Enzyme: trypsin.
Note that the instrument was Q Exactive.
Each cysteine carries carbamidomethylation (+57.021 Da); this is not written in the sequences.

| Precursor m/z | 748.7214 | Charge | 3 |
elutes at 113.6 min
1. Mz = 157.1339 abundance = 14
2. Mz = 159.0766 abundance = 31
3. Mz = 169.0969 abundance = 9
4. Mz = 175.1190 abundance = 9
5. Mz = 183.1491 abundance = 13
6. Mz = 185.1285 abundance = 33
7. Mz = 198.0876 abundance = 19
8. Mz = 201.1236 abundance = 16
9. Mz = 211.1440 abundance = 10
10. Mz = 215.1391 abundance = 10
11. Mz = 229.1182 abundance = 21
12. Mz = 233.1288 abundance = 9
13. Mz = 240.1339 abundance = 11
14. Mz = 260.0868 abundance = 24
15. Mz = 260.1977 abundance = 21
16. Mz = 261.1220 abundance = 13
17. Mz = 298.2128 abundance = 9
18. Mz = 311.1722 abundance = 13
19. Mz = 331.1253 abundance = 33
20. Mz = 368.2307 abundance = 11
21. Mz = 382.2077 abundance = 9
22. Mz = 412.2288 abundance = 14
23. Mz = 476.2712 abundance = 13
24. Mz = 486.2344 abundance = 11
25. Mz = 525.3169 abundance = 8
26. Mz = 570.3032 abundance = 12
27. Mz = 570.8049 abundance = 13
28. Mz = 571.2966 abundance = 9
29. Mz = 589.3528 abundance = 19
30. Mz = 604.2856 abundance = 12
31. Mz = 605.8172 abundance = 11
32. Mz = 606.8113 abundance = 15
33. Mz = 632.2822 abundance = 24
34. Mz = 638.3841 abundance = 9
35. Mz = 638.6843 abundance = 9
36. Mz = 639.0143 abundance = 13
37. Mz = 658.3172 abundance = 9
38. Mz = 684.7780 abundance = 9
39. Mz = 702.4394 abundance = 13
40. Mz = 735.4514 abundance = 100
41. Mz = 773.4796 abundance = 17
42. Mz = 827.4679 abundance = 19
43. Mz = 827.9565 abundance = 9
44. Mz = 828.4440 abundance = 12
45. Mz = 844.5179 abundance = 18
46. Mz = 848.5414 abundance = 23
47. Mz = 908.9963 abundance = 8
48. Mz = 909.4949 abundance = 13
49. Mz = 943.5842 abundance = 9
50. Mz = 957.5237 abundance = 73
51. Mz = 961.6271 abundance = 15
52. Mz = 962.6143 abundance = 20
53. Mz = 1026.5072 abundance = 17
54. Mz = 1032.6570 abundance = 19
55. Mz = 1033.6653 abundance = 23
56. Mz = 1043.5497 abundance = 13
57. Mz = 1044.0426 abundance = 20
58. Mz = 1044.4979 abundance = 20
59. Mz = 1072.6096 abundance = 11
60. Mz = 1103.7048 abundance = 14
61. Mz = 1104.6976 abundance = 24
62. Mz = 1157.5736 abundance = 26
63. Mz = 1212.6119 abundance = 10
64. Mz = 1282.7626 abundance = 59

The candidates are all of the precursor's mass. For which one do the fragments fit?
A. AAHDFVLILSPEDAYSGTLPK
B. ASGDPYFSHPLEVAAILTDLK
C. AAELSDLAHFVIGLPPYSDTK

ASGDPYFSHPLEVAAILTDLK, listed as B. Matched fragment ions of the b and y series: 1 for A, 14 for B and 0 for C.

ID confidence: very strong
Identified fragments:
b2 159.0766
b3-H2O 198.0876
int(SGD) 260.0868
y2 260.1977
int(AIL) 298.2128
b4 331.1253
y4 476.2712
y5 589.3528
int(PYFSH) 632.2822
y6 702.4394
y7 773.4796
y15(2+) 827.4679
y8 844.5179
y16(2+) 908.9963
y16(2+) 13C 909.4949
y9 943.5842
y17(2+) 957.5237
y19(2+) 1043.5497
y19(2+) 13C 1044.0426
y12 1282.7626